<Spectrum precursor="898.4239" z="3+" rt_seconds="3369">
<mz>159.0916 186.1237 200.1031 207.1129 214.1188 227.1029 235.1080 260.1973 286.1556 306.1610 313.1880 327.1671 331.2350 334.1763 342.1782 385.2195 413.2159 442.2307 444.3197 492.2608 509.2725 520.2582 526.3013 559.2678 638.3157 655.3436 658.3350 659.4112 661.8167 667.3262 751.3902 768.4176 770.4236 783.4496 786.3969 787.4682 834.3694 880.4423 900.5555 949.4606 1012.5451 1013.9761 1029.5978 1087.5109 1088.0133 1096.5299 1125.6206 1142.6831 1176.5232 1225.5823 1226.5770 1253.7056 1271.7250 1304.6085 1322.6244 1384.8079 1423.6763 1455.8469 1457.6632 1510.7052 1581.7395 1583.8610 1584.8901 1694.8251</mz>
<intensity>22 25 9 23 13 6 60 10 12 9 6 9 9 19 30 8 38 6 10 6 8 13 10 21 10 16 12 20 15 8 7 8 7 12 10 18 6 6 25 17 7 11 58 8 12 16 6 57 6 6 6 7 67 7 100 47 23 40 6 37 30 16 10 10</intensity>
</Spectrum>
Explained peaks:
ion	m/z
y(3)	385.2195
y(4)	559.2678
y(5)	658.3350
y(6)	786.3969
y(7)	949.4606
y(8)	1096.5299
y(9)	1225.5823
y(10)	1322.6244
y(10)(2+)	661.8167
y(11)	1423.6763
y(12)	1510.7052
y(13)	1581.7395
y(14)	1694.8251
y(18)(2+)	1013.9761
y(19)(2+)	1087.5109
b(2)	235.1080
b(3)	334.1763
b(4)	520.2582
b(5)	667.3262
y(10)-18	1304.6085
a(2)	207.1129
a(4)	492.2608
PE internal	227.1029
VW internal	286.1556
immonium W	159.0916
y(19)(2+) isotope	1088.0133
y(9) isotope	1226.5770
Best match: YAVWFGGSMLASTPEFYQVC(pam)HTK
Conf.: 0.90
Formula: C125H177N29O34S2 | Theoretical neutral mass: 2692.2454 Da | Mass error: +1.7 ppm | Share of listed intensity explained: 44% | Cleavages seen: 16 of 22 | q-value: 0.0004 | Stretches of unproven order: Y1-A2, G6-M9, H21-K23

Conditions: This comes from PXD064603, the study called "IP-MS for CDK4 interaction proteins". The analysed material came from Homo sapiens. Experimental condition: strain: HEK-293T; material: cells; genotype: Flag-CDK4 overexpression; treatment: anti-Flag immunoprecipitation; time: 48 h after transfection; extract: Flag M2-agarose pull-down, SDS-PAGE. Enzyme: trypsin. The mass spectrometer used was Orbitrap Fusion Lumos, with HCD as the fragmentation method.